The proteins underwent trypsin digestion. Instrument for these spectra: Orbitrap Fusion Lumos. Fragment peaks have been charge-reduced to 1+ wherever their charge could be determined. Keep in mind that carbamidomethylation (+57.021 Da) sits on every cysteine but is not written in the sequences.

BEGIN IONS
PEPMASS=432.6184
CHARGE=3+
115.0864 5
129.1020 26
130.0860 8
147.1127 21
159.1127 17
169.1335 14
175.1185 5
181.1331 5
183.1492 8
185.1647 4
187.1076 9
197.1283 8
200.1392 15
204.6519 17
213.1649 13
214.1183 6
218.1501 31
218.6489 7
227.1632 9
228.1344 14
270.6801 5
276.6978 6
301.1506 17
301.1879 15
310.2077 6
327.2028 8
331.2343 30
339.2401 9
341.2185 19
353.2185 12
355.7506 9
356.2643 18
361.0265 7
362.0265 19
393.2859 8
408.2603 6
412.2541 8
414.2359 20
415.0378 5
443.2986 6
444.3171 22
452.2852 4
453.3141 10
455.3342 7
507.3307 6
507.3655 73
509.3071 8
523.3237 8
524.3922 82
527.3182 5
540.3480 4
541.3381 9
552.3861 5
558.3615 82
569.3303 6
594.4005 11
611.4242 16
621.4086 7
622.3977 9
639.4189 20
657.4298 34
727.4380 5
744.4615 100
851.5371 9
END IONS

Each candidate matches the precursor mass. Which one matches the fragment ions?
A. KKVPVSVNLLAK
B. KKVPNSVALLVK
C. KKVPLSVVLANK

Answer: A, KKVPVSVNLLAK. b and y ion matches: 14 for A, 5 for B and 5 for C.

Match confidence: very high
Assignments:
ion	m/z
b2++	129.1020
y1-NH3	130.0860
y1	147.1127
int VS-CO	159.1127
int VP-CO	169.1335
int VS	187.1076
int VP	197.1283
y2-H2O	200.1392
int VN	214.1183
y2	218.1501
b4-NH3++	218.6489
b4++	227.1632
int NL	228.1344
b5++	276.6978
int SVN	301.1506
int VNL	327.2028
y3	331.2343
b3-NH3	339.2401
int NLL	341.2185
b3	356.2643
int NLLA	412.2541
int SVNL	414.2359
y4	444.3171
b4	453.3141
a5	524.3922
y5-NH3	541.3381
b5	552.3861
y5	558.3615
a6	611.4242
b6-H2O	621.4086
b6-NH3	622.3977
b6	639.4189
y6	657.4298
y7-NH3	727.4380
y7	744.4615